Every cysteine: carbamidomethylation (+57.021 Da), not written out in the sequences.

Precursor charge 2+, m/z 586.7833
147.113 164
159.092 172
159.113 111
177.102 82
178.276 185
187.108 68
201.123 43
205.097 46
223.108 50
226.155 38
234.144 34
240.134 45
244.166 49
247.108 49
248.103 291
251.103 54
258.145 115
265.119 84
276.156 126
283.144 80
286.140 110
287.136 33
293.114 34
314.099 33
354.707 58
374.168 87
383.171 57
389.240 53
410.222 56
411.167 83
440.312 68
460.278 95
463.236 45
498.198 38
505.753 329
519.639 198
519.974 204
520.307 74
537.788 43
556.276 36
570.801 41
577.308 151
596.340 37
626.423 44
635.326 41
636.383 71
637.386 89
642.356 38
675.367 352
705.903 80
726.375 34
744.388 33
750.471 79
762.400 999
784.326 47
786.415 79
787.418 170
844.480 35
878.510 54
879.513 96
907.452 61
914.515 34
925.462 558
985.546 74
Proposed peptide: (carb)-GFYSSQAIEK
Chance of being right: 80%
Annotated peaks: 147.113 [y(1)]; 223.108 [internal YS-CO]; 248.103 [b(2)]; 251.103 [internal YS]; 258.145 [y(2)-H2O]; 276.156 [y(2)]; 287.136 [internal SQA]; 374.168 [internal SSQA]; 383.171 [a(3)]; 389.240 [y(3)]; 411.167 [b(3)]; 460.278 [y(4)]; 463.236 [y(8)++]; 498.198 [b(4)]; 675.367 [y(6)]; 744.388 [y(7)-H2O]; 762.400 [y(7)]; 784.326 [b(7)]; 907.452 [y(8)-H2O]; 925.462 [y(8)]

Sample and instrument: Organisms in this study: Homo sapiens and Mus musculus. Conditions of this sample: genotype: JMJD5 wild type. Enzyme: trypsin. Recorded with HCD fragmentation (instrument: Orbitrap Fusion Lumos).